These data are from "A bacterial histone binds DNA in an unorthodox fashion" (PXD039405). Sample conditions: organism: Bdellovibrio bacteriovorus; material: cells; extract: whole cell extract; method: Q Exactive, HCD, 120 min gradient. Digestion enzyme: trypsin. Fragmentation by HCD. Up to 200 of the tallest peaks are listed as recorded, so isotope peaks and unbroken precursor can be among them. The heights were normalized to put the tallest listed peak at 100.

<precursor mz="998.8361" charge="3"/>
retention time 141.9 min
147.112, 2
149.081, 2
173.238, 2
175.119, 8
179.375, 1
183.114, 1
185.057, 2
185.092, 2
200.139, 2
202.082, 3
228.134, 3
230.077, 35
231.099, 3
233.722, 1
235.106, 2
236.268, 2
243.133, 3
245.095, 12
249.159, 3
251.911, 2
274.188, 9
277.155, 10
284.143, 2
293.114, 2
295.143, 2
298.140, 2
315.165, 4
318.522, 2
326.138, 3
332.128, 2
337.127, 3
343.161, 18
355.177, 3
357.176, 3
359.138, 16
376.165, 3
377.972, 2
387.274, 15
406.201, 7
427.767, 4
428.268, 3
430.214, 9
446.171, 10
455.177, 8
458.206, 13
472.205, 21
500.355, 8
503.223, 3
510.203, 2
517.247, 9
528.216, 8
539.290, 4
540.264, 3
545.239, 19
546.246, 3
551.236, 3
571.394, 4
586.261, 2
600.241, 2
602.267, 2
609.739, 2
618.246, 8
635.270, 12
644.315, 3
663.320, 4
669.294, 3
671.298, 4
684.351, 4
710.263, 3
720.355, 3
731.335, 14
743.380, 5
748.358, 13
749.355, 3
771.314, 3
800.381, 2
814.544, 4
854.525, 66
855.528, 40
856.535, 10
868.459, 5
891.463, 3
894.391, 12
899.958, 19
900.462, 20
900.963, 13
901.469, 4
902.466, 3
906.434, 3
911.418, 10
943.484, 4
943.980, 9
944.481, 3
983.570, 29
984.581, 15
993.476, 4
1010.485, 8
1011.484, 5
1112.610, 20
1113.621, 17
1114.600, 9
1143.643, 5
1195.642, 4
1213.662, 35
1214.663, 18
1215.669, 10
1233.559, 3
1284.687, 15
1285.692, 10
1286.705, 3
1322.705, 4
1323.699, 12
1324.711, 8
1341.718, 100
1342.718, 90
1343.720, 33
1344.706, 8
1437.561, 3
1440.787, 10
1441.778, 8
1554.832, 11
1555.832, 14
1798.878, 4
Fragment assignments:
y1 175.119
y2 274.188
y3 387.274
y4 500.355
y5 571.394
y7 854.525
y7 2+ 427.767
y8 983.570
y9 1112.610
y10 1213.662
y11 1284.687
y12 1341.718
y13 1440.787
y14 1554.832
y16 2+ 899.958
y17 2+ 943.484
b2 230.077
b3 343.161
b4 472.205
b5 635.270
b6 748.358
b7 911.418
b8 1010.485
y10-H2O 1195.642
y12-H2O 1323.699
b3-NH3 326.138
b4-NH3 455.177
b5-NH3 618.246
b6-NH3 731.335
b7-NH3 894.391
a2 202.082
a3 315.165
a6 720.355
int. SP 185.092
int. NL-CO 200.139
int. NL 228.134
int. TE 231.099
int. LE 243.133
int. PM[Oxidation] 245.095
int. YL-CO 249.159
int. YL 277.155
int. EY 293.114
int. SPM[Oxidation] 332.128
int. PWA 355.177
int. NLE 357.176
int. PM[Oxidation]N 359.138
int. LEY 406.201
int. SPM[Oxidation]N 446.171
int. PM[Oxidation]NV 458.206
int. YLYV 539.290
y7 2+ isotope 428.268
b6 isotope 749.355
y7 isotope 855.528
y7 2nd isotope 856.535
y16 2+ isotope 900.462
y16 2+ 2nd isotope 900.963
y16 2+ 3rd isotope 901.469
y8 isotope 984.581
b8 isotope 1011.484
y9 isotope 1113.621
y10 isotope 1214.663
y10 2nd isotope 1215.669
y11 isotope 1285.692
y11 2nd isotope 1286.705
y12-H2O isotope 1324.711
y12 isotope 1342.718
y12 2nd isotope 1343.720
y13 isotope 1441.778
y14 isotope 1555.832
Match: DNLEYLYVVSPM[Oxidation]NVGATEEPWALIVR
How sure: almost certain, 99%
Alternative assignments: none
Mods: oxidation on M12
Elemental formula: C136H208N32O42S
Calculated mass: 2993.4845 Da
Precursor mass error: +0.7 ppm
Bonds covered: 22 of 25
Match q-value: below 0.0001
Protein's organism: Bdellovibrio bacteriovorus